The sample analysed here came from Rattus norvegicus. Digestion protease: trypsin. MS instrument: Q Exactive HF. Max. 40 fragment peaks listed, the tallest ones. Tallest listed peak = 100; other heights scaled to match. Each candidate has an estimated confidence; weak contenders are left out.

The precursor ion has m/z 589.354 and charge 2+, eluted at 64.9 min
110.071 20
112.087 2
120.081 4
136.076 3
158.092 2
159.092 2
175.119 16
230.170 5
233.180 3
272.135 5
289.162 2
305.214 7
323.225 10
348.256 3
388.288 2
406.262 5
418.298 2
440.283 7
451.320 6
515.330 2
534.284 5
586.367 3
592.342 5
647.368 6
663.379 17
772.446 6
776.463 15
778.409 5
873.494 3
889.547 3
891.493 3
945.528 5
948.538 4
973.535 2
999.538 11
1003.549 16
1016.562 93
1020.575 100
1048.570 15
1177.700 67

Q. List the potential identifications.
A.
  (+304.21)-TWALLNR - near certain

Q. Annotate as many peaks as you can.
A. 112.087 (immonium R-NH3), 158.092 (y1-NH3), 159.092 (immonium W), 175.119 (y1), 272.135 (y2-NH3), 289.162 (y2), 305.214 (intact tag), 406.262 (b1), 515.330 (y4), 586.367 (y5), 592.342 (b2), 663.379 (b3), 772.446 (y6), 776.463 (b4), 889.547 (b5), 1177.700 (precursor)

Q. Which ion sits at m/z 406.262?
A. m/z 406.262 is due to b1, that is, the first residue (T), charge 1+.

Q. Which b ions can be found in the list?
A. b1, b2, b3, b4 and b5.

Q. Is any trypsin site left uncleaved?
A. No, none.

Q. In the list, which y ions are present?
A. y1, y2, y4, y5 and y6.